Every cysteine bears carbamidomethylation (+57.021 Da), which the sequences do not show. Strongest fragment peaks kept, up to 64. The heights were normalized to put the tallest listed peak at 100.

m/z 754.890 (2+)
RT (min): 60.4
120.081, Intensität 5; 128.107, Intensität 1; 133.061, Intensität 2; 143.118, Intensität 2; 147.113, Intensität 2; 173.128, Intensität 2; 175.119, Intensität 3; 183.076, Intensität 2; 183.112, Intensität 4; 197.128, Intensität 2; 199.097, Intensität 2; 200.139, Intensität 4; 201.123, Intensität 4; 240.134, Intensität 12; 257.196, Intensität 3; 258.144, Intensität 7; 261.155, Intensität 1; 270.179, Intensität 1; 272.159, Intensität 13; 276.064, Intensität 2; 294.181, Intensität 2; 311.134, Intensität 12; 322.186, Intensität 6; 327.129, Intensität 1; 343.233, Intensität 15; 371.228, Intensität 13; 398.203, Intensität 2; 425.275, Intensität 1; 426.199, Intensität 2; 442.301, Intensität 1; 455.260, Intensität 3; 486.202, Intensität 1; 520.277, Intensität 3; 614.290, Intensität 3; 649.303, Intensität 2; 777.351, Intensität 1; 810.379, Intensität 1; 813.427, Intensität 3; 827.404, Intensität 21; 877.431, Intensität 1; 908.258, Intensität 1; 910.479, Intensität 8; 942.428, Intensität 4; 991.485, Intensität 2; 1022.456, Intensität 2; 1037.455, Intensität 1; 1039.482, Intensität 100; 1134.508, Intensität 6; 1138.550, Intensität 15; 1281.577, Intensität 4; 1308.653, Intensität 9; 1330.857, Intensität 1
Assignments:
y1	175.119
y2	322.186
y4	614.290
y6	827.404
y7	942.428
y8	1039.482
y9	1138.550
y11	1308.653
b2	201.123
b3	258.144
b4	371.228
y6-NH3	810.379
y8-NH3	1022.456
b2-H2O	183.112
b3-H2O	240.134
a2	173.128
a4	343.233
VP internal	197.128
GLV internal	270.179
TGL internal	272.159
PDN internal	327.129
VPDN internal	426.199
immonium F	120.081
Potential peptides:
- VTGLVPDNVYEFR: very strong
Modified residues: none; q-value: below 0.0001; From protein: Titin (A0A5K4F423); Species: Schistosoma mansoni; Precursor neutral mass: 1507.765 Da; Order not fixed by the main ion series: V1-T2, N8-V9, Y10-E11

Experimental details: Derived from Schistosoma mansoni. Conditions of this sample: material: esophageal fragment of adult worm; time: adult, 45 days after mouse infection. Digestion: trypsin. Source instrument: Q Exactive HF.